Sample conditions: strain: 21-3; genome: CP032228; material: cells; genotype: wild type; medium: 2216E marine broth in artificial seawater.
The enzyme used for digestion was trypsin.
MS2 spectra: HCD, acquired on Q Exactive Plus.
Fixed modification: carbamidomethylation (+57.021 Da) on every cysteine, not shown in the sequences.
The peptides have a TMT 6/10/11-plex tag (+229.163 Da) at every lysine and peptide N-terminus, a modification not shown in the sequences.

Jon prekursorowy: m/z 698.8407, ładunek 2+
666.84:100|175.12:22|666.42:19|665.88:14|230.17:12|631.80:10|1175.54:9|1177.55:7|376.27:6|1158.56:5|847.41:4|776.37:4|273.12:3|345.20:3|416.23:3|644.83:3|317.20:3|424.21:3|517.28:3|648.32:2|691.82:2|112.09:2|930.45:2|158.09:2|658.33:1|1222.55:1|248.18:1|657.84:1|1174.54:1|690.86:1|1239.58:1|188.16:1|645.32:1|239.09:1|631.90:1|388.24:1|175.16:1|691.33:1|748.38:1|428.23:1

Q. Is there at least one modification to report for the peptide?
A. Yes, as follows: oxidation on M7.

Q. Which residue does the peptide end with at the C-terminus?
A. Arginine (R).

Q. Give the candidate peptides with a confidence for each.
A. GETMQAM(+15.99)LDR, probability 99%

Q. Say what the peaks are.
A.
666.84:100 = parent-CH4SO++|175.12:22 = y1+|666.42:19 = ?|665.88:14 = ?|230.17:12 = intact tag|631.80:10 = ?|1175.54:9 = ?|1177.55:7 = ?|376.27:6 = ?|1158.56:5 = b9-CH4SO+|847.41:4 = b6+|776.37:4 = b5+|273.12:3 = y2-NH3+|345.20:3 = ?|416.23:3 = b2+|644.83:3 = ?|317.20:3 = ?|424.21:3 = ?|517.28:3 = b3+|648.32:2 = b4+|691.82:2 = ?|112.09:2 = R-NH3 immonium|930.45:2 = b7-CH4SO+|158.09:2 = y1-NH3+|658.33:1 = ?|1222.55:1 = b9+|248.18:1 = ?|657.84:1 = ?|1174.54:1 = ?|690.86:1 = ?|1239.58:1 = ?|188.16:1 = ?|645.32:1 = ?|239.09:1 = ?|631.90:1 = ?|388.24:1 = a2+|175.16:1 = ?|691.33:1 = ?|748.38:1 = a5+|428.23:1 = ?

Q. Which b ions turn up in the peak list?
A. b2, b3, b4, b5, b6 and b9.

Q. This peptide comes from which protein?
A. Bifunctional protein GlmU (glmU, A0A5P6NDT8), residues 112 to 121.